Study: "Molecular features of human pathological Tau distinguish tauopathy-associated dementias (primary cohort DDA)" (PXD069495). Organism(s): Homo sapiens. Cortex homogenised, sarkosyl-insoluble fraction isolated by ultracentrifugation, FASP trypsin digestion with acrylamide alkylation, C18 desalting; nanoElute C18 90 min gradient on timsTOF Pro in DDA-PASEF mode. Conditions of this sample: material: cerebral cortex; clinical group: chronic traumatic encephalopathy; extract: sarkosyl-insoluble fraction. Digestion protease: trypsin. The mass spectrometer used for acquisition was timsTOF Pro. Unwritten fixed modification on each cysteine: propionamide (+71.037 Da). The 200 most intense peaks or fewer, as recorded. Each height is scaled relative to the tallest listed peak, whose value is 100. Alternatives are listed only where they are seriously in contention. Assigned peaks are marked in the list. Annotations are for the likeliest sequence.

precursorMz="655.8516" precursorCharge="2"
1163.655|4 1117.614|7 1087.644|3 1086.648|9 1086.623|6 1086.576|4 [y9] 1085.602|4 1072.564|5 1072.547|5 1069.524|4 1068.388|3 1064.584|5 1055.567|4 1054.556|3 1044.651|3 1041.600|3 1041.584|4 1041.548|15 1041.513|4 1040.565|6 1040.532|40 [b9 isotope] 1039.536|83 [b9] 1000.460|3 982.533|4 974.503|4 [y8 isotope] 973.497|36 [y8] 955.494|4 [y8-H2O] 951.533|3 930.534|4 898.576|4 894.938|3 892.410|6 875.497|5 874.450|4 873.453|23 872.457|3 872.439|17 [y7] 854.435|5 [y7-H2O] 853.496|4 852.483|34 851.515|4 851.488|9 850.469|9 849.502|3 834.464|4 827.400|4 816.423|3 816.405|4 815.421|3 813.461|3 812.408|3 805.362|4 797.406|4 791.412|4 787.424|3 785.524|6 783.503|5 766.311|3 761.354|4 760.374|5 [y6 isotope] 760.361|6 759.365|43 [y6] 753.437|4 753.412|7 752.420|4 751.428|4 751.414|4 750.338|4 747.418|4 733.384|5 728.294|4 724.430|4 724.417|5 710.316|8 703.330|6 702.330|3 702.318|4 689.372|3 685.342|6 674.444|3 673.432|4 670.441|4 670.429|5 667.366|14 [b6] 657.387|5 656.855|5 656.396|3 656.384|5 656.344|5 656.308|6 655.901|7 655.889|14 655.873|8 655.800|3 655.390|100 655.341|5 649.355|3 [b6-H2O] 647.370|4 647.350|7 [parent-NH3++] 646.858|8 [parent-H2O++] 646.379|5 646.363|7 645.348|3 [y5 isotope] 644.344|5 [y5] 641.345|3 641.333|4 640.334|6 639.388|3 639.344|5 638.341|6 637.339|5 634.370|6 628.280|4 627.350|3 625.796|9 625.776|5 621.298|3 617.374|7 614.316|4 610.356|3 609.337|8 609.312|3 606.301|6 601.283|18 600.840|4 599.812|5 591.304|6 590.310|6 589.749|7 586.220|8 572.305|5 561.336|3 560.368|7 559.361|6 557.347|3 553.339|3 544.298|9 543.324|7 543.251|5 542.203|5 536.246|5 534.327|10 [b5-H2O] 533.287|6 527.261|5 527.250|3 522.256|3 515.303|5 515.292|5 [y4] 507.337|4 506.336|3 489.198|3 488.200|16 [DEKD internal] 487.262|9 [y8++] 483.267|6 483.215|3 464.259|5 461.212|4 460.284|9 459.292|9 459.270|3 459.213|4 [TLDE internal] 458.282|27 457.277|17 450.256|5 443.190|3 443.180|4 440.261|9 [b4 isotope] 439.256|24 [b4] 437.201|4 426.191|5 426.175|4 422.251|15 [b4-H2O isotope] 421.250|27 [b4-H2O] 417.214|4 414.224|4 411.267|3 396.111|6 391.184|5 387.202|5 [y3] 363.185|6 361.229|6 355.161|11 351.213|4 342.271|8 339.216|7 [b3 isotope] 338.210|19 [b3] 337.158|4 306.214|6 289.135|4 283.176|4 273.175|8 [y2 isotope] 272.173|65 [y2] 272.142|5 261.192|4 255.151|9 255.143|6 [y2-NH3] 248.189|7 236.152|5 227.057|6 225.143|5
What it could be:
- [Glu->pyro-Glu]-ELLTLDEKDPR	0.70
- other	0.30